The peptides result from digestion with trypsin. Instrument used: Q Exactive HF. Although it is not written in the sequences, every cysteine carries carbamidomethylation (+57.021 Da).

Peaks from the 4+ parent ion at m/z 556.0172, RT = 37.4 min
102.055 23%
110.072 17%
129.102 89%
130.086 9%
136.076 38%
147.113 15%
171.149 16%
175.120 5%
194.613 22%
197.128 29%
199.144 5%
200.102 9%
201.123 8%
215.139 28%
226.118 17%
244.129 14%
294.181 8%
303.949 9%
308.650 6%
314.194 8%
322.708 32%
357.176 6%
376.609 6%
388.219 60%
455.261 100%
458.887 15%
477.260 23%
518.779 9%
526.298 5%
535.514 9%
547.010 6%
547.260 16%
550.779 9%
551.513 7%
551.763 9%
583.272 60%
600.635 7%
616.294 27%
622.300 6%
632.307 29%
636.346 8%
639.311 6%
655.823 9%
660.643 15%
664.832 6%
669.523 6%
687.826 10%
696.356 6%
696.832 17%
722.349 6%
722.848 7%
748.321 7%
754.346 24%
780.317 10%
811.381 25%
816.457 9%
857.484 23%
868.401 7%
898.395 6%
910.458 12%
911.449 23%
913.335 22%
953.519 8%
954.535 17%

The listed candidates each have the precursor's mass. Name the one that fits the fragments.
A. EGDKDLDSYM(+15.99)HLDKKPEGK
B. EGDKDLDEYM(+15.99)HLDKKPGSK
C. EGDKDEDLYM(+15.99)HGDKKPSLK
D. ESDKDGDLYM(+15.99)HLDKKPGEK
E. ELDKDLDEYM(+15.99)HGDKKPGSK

Option E: ELDKDLDEYM(+15.99)HGDKKPGSK. Matched ions (b and y): 2 for A, 4 for B, 1 for C, 2 for D and 12 for E.

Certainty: very high
Labelled peaks: y1 147.11, y4 388.22, y4++ 194.61, y6++ 322.71, y8 816.46, y9 953.52, y9++ 477.26, y10++ 550.78, y11++ 632.31, y12++ 696.83, y13++ 754.35, y15++ 868.40, y1-H2O 129.10, y1-NH3 130.09, y6-NH3++ 314.19, y10-CH4SO++ 518.78, y12-CH4SO++ 664.83, y12-H2O++ 687.83, y13-CH4SO++ 722.35, b5-H2O 583.27, b6-H2O 696.36, b7-H2O 811.38, b13-H2O++ 780.32, a1 102.06, a2 215.14, parent-H2O++++ 551.51, parent-NH3++++ 551.76, internal DK 244.13, immonium H 110.07, immonium Y 136.08, y13-CH4SO++ iso1 722.85